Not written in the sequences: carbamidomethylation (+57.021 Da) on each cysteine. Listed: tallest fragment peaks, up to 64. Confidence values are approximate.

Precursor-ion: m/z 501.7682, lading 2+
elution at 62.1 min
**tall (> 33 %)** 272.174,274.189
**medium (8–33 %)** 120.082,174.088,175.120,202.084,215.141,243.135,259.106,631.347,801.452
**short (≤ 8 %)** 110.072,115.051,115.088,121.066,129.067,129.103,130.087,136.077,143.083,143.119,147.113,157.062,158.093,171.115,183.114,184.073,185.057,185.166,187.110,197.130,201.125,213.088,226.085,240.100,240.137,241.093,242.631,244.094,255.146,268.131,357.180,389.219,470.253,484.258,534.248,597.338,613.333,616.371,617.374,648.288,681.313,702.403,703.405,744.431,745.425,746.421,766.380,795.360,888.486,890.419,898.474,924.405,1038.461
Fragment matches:
m/z 143.119: internal-GI-CO
m/z 158.093: y_1-NH3+
m/z 171.115: internal-GI
m/z 174.088: a_2+
m/z 175.120: y_1+
m/z 184.073: b_2-H2O+
m/z 185.057: b_2-NH3+
m/z 202.084: b_2+
m/z 241.093: b_3-H2O+
m/z 259.106: b_3+
m/z 274.189: y_2+
m/z 389.219: y_3+
m/z 613.333: y_5-H2O+
m/z 631.347: y_5+
m/z 744.431: y_6+
m/z 801.452: y_7+
m/z 888.486: y_8+
What it could be:
* NSGIELDVR 99%
Modified residues: none
Chemical formula: C41H71N13O16
Theoretical neutral mass: 1001.5142 Da
Intensity explained: 39%
Bond coverage: 7 of 8
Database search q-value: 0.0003
Likely also present: LENPQHGNFNEQLPDPR, 4+, precursor 502.00. Ions: b_2+ 243.135, y_2+ 272.174, b_3+ 357.180, y_4+ 484.258, y_5+ 597.338, b_8+ 890.419

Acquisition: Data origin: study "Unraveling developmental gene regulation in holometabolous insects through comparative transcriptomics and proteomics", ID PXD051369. The material is from Bombyx mori. Protein cleavage by trypsin. The fragmentation method was HCD, and the measurements were made on Orbitrap Exploris 480.